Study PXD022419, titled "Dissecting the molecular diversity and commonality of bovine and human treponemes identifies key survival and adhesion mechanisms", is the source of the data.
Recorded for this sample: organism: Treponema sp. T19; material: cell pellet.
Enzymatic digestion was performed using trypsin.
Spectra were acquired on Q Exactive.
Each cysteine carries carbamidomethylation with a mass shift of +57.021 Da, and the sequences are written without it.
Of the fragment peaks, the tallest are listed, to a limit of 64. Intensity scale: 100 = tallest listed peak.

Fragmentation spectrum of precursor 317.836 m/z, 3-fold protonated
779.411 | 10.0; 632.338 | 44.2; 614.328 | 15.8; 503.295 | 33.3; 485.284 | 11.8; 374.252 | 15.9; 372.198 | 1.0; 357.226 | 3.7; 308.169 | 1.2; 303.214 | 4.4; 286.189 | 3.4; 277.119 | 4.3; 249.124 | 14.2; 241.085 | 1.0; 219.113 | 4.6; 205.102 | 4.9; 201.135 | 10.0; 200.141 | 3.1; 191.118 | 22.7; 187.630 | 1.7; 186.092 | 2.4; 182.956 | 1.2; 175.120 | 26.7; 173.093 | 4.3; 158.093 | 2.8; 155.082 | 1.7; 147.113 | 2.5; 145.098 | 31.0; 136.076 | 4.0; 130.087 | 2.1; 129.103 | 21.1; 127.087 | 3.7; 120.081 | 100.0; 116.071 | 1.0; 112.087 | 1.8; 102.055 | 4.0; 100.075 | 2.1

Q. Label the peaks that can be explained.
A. 102.055 imm E | 112.087 imm R-NH3 | 120.081 imm F | 145.098 a2 | 155.082 b2-H2O | 158.093 y1-NH3 | 173.093 b2 | 175.120 y1 | 187.630 y3^2+ | 191.118 int. AF-CO | 200.141 int. AK | 219.113 int. AF | 249.124 int. FE-CO | 277.119 int. FE | 286.189 y2-NH3 | 303.214 y2 | 357.226 y3-NH3 | 374.252 y3 | 485.284 y4-H2O | 503.295 y4 | 614.328 y5-H2O | 632.338 y5 | 779.411 y6

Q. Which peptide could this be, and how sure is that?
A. TAFEEAKR
Estimated probability: 99%

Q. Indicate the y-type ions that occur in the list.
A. y1, y2, y3, y4, y5 and y6.